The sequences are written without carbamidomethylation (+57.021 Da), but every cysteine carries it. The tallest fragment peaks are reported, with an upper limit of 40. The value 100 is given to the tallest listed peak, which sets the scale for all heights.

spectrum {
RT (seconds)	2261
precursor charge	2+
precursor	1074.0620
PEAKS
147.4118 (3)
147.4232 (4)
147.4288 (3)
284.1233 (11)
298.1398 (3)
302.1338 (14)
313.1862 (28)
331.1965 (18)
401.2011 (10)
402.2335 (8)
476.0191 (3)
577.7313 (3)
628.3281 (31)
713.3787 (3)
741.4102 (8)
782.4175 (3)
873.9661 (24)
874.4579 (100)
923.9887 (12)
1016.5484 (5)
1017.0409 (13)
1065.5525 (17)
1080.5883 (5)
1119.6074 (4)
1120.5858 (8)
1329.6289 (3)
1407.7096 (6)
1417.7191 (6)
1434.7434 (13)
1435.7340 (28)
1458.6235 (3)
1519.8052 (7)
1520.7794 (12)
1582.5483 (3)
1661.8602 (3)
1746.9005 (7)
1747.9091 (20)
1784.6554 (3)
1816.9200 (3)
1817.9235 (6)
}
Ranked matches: {"DSVVPSKPEQPIEIPEAPSK": "strong, 90%"}
Elemental formula: C95H155N23O33
Bonds covered: 9 of 19
Annotated peaks: 628.33: y6 | 313.19: y3-H2O | 873.97: y16++ | 331.20: y3 | 1065.55: precursor-NH3++ | 302.13: b3 | 1434.74: y13 | 284.12: b3-H2O | 401.20: b4 | 402.23: y4 | 741.41: y7 | 1519.81: b14 | 1817.92: b17 isotope | 1417.72: y13-NH3 | 1080.59: y10 | 1016.55: y19++ | 1816.92: b17 | 298.14: int(PEA) | 713.38: b7

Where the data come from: Recorded for this sample: run type: standard. Fragmented using HCD. Origin: chemical peptide synthesis.